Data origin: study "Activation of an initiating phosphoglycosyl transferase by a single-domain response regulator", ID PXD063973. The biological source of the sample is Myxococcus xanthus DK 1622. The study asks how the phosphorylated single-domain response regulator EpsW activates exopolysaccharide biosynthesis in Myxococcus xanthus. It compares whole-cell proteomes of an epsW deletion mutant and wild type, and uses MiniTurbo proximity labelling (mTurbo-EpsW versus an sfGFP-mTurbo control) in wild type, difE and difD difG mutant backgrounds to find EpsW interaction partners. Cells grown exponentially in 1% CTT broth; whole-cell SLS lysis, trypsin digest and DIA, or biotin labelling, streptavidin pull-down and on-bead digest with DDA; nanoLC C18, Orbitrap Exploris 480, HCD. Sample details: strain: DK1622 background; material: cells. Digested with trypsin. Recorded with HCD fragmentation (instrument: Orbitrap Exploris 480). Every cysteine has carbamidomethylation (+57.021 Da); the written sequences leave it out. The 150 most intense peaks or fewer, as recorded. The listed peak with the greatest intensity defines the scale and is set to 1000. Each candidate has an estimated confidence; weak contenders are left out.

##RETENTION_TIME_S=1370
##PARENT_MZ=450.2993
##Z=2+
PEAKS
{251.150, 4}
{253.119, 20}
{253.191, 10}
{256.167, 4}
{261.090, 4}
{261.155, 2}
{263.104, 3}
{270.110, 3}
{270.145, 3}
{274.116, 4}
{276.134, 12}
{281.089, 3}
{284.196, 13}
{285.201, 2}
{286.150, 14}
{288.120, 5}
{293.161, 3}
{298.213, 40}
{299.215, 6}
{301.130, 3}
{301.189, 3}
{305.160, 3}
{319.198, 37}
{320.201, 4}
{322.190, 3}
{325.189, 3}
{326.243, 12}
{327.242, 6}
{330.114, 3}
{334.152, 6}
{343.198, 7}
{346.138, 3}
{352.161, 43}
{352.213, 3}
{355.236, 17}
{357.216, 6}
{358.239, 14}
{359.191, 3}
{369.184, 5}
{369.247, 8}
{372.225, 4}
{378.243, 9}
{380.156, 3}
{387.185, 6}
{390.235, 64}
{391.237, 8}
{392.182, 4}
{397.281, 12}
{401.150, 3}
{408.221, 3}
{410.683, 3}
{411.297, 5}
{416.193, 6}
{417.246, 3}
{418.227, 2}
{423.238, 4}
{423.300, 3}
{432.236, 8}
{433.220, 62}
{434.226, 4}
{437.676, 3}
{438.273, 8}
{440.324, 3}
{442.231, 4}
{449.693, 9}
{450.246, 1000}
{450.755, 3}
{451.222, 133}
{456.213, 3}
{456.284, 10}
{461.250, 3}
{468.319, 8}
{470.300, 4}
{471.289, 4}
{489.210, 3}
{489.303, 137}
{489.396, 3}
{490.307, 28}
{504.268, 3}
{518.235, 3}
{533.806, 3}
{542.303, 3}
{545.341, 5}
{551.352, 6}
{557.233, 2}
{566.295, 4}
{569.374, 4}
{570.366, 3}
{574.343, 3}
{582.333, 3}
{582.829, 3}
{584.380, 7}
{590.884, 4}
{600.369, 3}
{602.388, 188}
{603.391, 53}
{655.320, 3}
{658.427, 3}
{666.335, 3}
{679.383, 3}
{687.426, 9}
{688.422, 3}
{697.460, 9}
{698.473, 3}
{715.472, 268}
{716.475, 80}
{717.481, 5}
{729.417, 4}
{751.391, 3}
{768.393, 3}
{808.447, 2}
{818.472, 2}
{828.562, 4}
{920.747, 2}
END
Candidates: {"AIILVAATK": "99%"}
Modified residues: none
Chemical formula: C42H78N10O11
Theoretical neutral mass: 898.5852 Da
Precursor error: -1.2 ppm
Bond coverage: 6 of 8
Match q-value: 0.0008
Protein: Alanine--tRNA ligase (alaS, Q1D084)
Position in protein: 832-840
Observed mass: 898.584 Da
Peaks accounted for:
| m/z | ion |
|---|---|
| 715.472 | y(7) |
| 602.388 | y(6) |
| 489.303 | y(5) |
| 716.475 | y(7) isotope |
| 390.235 | y(4) |
| 603.391 | y(6) isotope |
| 298.213 | b(3) |
| 319.198 | y(3) |
| 490.307 | y(5) isotope |
| 355.236 | LVAA internal |
| 358.239 | y(7)(2+) |
| 284.196 | LVA internal |
| 397.281 | ILVA internal |
| 326.243 | ILV internal |
| 697.460 | y(7)-H2O |
| 391.237 | y(4) isotope |
| 584.380 | y(6)-H2O |
| 343.198 | VAAT internal |
| 299.215 | b(3) isotope |
| 411.297 | b(4) |
| 717.481 | y(7) 2nd isotope |
| 828.562 | y(8) |
| 471.289 | y(5)-H2O |
| 372.225 | y(4)-H2O |
| 320.201 | y(3) isotope |
| 301.189 | y(3)-H2O |
| 285.201 | LVA internal isotope |